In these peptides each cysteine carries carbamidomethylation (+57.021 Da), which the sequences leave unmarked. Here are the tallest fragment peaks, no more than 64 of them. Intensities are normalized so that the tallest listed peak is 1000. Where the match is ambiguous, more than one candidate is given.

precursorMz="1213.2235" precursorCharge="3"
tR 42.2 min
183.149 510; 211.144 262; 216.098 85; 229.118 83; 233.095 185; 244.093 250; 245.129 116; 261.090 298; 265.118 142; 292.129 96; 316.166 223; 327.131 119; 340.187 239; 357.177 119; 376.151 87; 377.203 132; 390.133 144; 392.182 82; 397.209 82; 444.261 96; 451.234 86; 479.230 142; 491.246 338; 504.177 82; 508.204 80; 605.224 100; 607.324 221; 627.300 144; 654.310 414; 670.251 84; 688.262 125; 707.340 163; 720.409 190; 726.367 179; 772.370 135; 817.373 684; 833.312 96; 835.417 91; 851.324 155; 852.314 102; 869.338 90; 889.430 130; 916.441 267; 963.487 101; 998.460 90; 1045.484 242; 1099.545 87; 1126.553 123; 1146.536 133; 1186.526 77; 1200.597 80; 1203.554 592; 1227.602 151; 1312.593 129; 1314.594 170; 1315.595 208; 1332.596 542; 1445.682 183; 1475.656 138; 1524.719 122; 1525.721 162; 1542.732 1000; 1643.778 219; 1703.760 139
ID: MEENTTYKPFAYLDQYTPIEGTEVYYNTEK
Posterior probability: 99%
Mods: none
Formula: C165H237N35O56S
Intensity explained: 83%
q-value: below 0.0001
From protein: DUF5977 domain-containing protein (Fjoh_2055, A5FI79)
Position in protein: 1-30
Organism: Flavobacterium johnsoniae
Observed mass: 3636.649 Da
Stretches of unproven order: M1-E2, T6-Y7, K8-A11, L13-D14, Q15-Y16, T28-K30
Peak identities: 1542.732 is y13 | 817.373 is y6 | 1203.554 is y10 | 1332.596 is y11 | 183.149 is PI-CO internal | 654.310 is y5 | 491.246 is y4 | 261.090 is b2 | 916.441 is y7 | 211.144 is PI internal | 244.093 is EN internal | 1045.484 is y8 | 340.187 is PIE internal | 316.166 is PFA internal | 1643.778 is y14 | 1315.595 is y11-H2O isotope | 233.095 is a2 | 1445.682 is y12 | 1314.594 is y11-H2O | 707.340 is PFAYLD internal | 1525.721 is y13-H2O isotope | 851.324 is b7-H2O | 627.300 is PIEGTE internal | 390.133 is b3 | 265.118 is TY internal | 479.230 is PFAY internal | 1703.760 is b14 | 1475.656 is b12 | 1146.536 is y9 | 377.203 is y3 | 1312.593 is b11 | 688.262 is b6-H2O | 1524.719 is y13-H2O | 357.177 is LDQ internal | 245.129 is PF internal | 852.314 is b7-NH3 | 605.224 is b5 | 292.129 is QY internal | 444.261 is KPFA internal | 869.338 is b7 | 216.098 is NT internal | 229.118 is LD internal | 392.182 is YLD internal | 504.177 is b4 | 397.209 is PIEG internal | 508.204 is DQYT internal | 1186.526 is y10-NH3

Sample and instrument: The biological material was derived from Flavobacterium johnsoniae UW101. The sample: strain: UW101; extract: SDS-PAGE gel bands, trypsin digest. Protein cleavage by trypsin. Measured on Orbitrap Fusion Lumos.